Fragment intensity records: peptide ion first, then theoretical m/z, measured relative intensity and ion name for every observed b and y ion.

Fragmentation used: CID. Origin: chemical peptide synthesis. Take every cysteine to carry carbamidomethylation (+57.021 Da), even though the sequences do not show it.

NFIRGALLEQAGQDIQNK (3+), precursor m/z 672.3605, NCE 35
x=261.156 y=140 [y2]
x=262.119 y=50 [b2]
x=373.196 y=50 [y6(2+)]
x=375.203 y=30 [b3]
x=386.727 y=20 [b7(2+)]
x=389.214 y=210 [y3]
x=401.706 y=30 [y7(2+)]
x=437.225 y=70 [y8(2+)]
x=443.269 y=50 [b8(2+)]
x=501.254 y=60 [y9(2+)]
x=502.298 y=100 [y4]
x=507.790 y=170 [b9(2+)]
x=531.304 y=30 [b4]
x=565.775 y=70 [y10(2+)]
x=571.819 y=250 [b10(2+)]
x=607.338 y=999 [b11(2+)]
x=617.325 y=220 [y5]
x=622.318 y=20 [y11(2+)]
x=635.849 y=250 [b12(2+)]
x=659.362 y=50 [b6]
x=699.878 y=210 [b13(2+)]
x=742.889 y=30 [y14(2+)]
x=745.384 y=130 [y6]
x=757.392 y=220 [b14(2+)]
x=772.446 y=120 [b7]
x=802.405 y=659 [y7]
x=813.934 y=490 [b15(2+)]
x=820.939 y=70 [y15(2+)]
x=873.442 y=240 [y8]
x=877.481 y=70 [y16(2+)]
x=877.963 y=679 [b16(2+)]
x=885.531 y=120 [b8]
x=934.984 y=280 [b17(2+)]
x=1001.501 y=70 [y9]
x=1014.573 y=90 [b9]
x=1130.544 y=40 [y10]
x=1142.632 y=50 [b10]
x=1213.669 y=20 [b11]
x=1270.690 y=10 [b12]

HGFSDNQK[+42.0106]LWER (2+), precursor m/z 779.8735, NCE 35
x=304.162 y=110 [y2]
x=342.156 y=130 [b3]
x=429.188 y=40 [b4]
x=478.715 y=20 [b8(2+)]
x=490.241 y=420 [y3]
x=508.270 y=20 [y7(2+)]
x=544.215 y=559 [b5]
x=603.325 y=320 [y4]
x=609.299 y=70 [y9(2+)]
x=628.296 y=20 [b10(2+)]
x=658.258 y=110 [b6]
x=682.833 y=40 [y10(2+)]
x=711.344 y=150 [y11(2+)]
x=773.430 y=310 [y5]
x=786.317 y=30 [b7]
x=901.489 y=240 [y6]
x=956.422 y=210 [b8]
x=1015.532 y=999 [y7]
x=1069.506 y=380 [b9]
x=1130.559 y=250 [y8]
x=1217.591 y=779 [y9]
x=1255.585 y=170 [b10]
x=1364.659 y=759 [y10]
x=1384.628 y=190 [b11]
x=1421.681 y=549 [y11]

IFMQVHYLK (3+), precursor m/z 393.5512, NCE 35
x=260.197 y=10 [y2]
x=261.160 y=120 [b2]
x=459.747 y=999 [y7(2+)]
x=533.281 y=450 [y8(2+)]
x=560.319 y=10 [y4]
x=659.388 y=20 [y5]

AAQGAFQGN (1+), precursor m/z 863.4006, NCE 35
x=271.140 y=50 [b3]
x=318.141 y=30 [y3]
x=328.162 y=30 [b4]
x=399.199 y=110 [b5]
x=465.209 y=360 [y4]
x=536.246 y=70 [y5]
x=546.267 y=609 [b6]
x=593.268 y=220 [y6]
x=674.326 y=919 [b7]
x=721.326 y=629 [y7]
x=731.347 y=999 [b8]
x=792.363 y=90 [y8]

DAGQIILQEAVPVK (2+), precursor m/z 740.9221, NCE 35
x=246.181 y=10 [y2]
x=343.234 y=769 [y3]
x=372.151 y=50 [b4]
x=442.302 y=519 [y4]
x=485.235 y=120 [b5]
x=513.340 y=50 [y5]
x=555.350 y=10 [y10(2+)]
x=598.320 y=100 [b6]
x=619.379 y=20 [y11(2+)]
x=642.382 y=90 [y6]
x=647.890 y=40 [y12(2+)]
x=683.409 y=40 [y13(2+)]
x=711.404 y=90 [b7]
x=770.441 y=120 [y7]
x=839.462 y=70 [b8]
x=883.525 y=230 [y8]
x=968.505 y=50 [b9]
x=996.609 y=300 [y9]
x=1039.542 y=579 [b10]
x=1109.693 y=110 [y10]
x=1138.610 y=999 [b11]
x=1334.731 y=140 [b13]

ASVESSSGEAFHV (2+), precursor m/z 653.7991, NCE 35
x=255.145 y=150 [y2]
x=258.145 y=60 [b3]
x=387.187 y=220 [b4]
x=402.214 y=160 [y3]
x=460.709 y=20 [y9(2+)]
x=473.251 y=509 [y4]
x=474.219 y=250 [b5]
x=525.230 y=230 [y10(2+)]
x=561.251 y=110 [b6]
x=574.765 y=639 [y11(2+)]
x=595.260 y=749 [b12(2+)]
x=602.293 y=160 [y5]
x=618.281 y=80 [y12(2+)]
x=659.315 y=190 [y6]
x=705.305 y=40 [b8]
x=746.347 y=619 [y7]
x=833.379 y=619 [y8]
x=834.348 y=509 [b9]
x=905.385 y=100 [b10]
x=920.411 y=999 [y9]
x=1049.453 y=490 [y10]
x=1052.453 y=160 [b11]
x=1148.522 y=70 [y11]

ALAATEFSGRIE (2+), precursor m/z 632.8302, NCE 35
x=185.128 y=20 [b2]
x=256.166 y=80 [b3]
x=261.145 y=220 [y2]
x=327.203 y=80 [b4]
x=354.687 y=20 [y6(2+)]
x=417.246 y=100 [y3]
x=419.209 y=10 [y7(2+)]
x=428.250 y=70 [b5]
x=469.733 y=30 [y8(2+)]
x=474.267 y=370 [y4]
x=502.762 y=999 [b10(2+)]
x=505.251 y=30 [y9(2+)]
x=540.770 y=160 [y10(2+)]
x=557.293 y=230 [b6]
x=559.304 y=519 [b11(2+)]
x=561.299 y=430 [y5]
x=597.312 y=80 [y11(2+)]
x=704.361 y=140 [b7]
x=708.367 y=480 [y6]
x=791.393 y=200 [b8]
x=837.410 y=250 [y7]
x=848.415 y=50 [b9]
x=938.458 y=270 [y8]
x=1004.516 y=789 [b10]
x=1009.495 y=120 [y9]
x=1080.532 y=100 [y10]
x=1117.600 y=230 [b11]

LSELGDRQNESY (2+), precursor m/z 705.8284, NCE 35
x=269.113 y=240 [y2]
x=330.166 y=120 [b3]
x=398.156 y=40 [y3]
x=398.683 y=10 [y6(2+)]
x=443.250 y=90 [b4]
x=450.233 y=10 [b8(2+)]
x=484.707 y=30 [y8(2+)]
x=500.271 y=20 [b5]
x=507.254 y=130 [b9(2+)]
x=512.199 y=50 [y4]
x=541.249 y=100 [y9(2+)]
x=571.775 y=509 [b10(2+)]
x=605.770 y=430 [y10(2+)]
x=615.298 y=999 [b6]
x=640.257 y=70 [y5]
x=649.286 y=90 [y11(2+)]
x=771.400 y=100 [b7]
x=796.358 y=110 [y6]
x=899.458 y=190 [b8]
x=911.385 y=90 [y7]
x=968.407 y=450 [y8]
x=1013.501 y=170 [b9]
x=1081.491 y=170 [y9]
x=1142.544 y=410 [b10]
x=1210.533 y=40 [y10]
x=1229.576 y=40 [b11]
x=1297.566 y=10 [y11]

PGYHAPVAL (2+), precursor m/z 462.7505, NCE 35
x=132.102 y=20 [y1]
x=203.139 y=160 [y2]
x=304.182 y=20 [y6(2+)]
x=312.150 y=40 [b6(2+)]
x=361.685 y=250 [b7(2+)]
x=397.203 y=999 [b8(2+)]
x=399.260 y=200 [y4]
x=414.224 y=20 [y8(2+)]
x=455.204 y=100 [b4]
x=470.297 y=50 [y5]
x=526.241 y=270 [b5]
x=623.294 y=20 [b6]
x=722.362 y=380 [b7]
x=793.399 y=330 [b8]
x=827.441 y=20 [y8]

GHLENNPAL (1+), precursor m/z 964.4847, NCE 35
x=300.192 y=20 [y3]
x=308.172 y=60 [b3]
x=437.214 y=120 [b4]
x=528.278 y=20 [y5]
x=551.257 y=150 [b5]
x=657.320 y=40 [y6]
x=665.300 y=999 [b6]
x=762.353 y=90 [b7]
x=770.404 y=240 [y7]
x=833.390 y=360 [b8]
x=907.463 y=10 [y8]

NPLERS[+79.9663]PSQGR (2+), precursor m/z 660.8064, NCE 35
x=232.140 y=50 [y2]
x=325.187 y=20 [b3]
x=360.199 y=60 [y3]
x=434.195 y=30 [y7(2+)]
x=437.695 y=20 [b7(2+)]
x=447.231 y=10 [y4]
x=454.230 y=50 [b4]
x=498.717 y=40 [y8(2+)]
x=544.284 y=779 [y5]
x=545.240 y=250 [b9(2+)]
x=555.259 y=659 [y9(2+)]
x=573.751 y=20 [b10(2+)]
x=603.785 y=999 [y10(2+)]
x=610.331 y=80 [b5]
x=711.282 y=30 [y6]
x=777.329 y=190 [b6]
x=867.383 y=80 [y7]
x=996.426 y=40 [y8]
x=1089.472 y=50 [b9]
x=1146.494 y=20 [b10]

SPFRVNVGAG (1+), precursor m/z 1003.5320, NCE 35
x=303.166 y=10 [y4]
x=332.160 y=70 [b3]
x=488.262 y=659 [b4]
x=516.278 y=40 [y6]
x=587.330 y=220 [b5]
x=672.379 y=639 [y7]
x=701.373 y=420 [b6]
x=800.441 y=360 [b7]
x=819.447 y=819 [y8]
x=857.463 y=300 [b8]
x=916.500 y=210 [y9]
x=928.500 y=999 [b9]

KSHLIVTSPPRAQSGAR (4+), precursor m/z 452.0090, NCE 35
x=175.119 y=20 [y1]
x=281.491 y=50 [y8(3+)]
x=290.184 y=240 [b5(2+)]
x=313.842 y=250 [y9(3+)]
x=339.719 y=320 [b6(2+)]
x=342.853 y=60 [y10(3+)]
x=353.193 y=40 [b3]
x=373.207 y=40 [y7(2+)]
x=376.535 y=80 [y11(3+)]
x=390.210 y=190 [y4]
x=406.244 y=10 [b11(3+)]
x=409.558 y=60 [y12(3+)]
x=421.733 y=190 [y8(2+)]
x=429.923 y=20 [b12(3+)]
x=433.758 y=240 [b8(2+)]
x=466.277 y=100 [b4]
x=470.260 y=999 [y9(2+)]
x=482.285 y=10 [b9(2+)]
x=513.776 y=609 [y10(2+)]
x=544.306 y=40 [b16(3+)]
x=559.645 y=80 [y16(3+)]
x=564.299 y=739 [y11(2+)]
x=579.361 y=160 [b5]
x=613.834 y=470 [y12(2+)]
x=670.376 y=20 [y13(2+)]
x=678.430 y=70 [b6]
x=779.477 y=20 [b7]

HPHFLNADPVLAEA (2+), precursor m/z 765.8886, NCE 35
x=235.119 y=30 [b2]
x=290.135 y=10 [y3]
x=403.219 y=30 [y4]
x=466.722 y=20 [b8(2+)]
x=515.249 y=50 [b9(2+)]
x=564.783 y=170 [b10(2+)]
x=599.340 y=170 [y6]
x=621.325 y=320 [b11(2+)]
x=632.330 y=30 [b5]
x=648.833 y=70 [y12(2+)]
x=656.844 y=849 [b12(2+)]
x=697.359 y=80 [y13(2+)]
x=714.367 y=50 [y7]
x=721.365 y=999 [b13(2+)]
x=746.373 y=20 [b6]
x=817.410 y=30 [b7]
x=899.447 y=10 [y9]
x=932.437 y=200 [b8]
x=1128.558 y=130 [b10]
x=1241.643 y=90 [b11]
x=1296.658 y=80 [y12]
x=1312.680 y=50 [b12]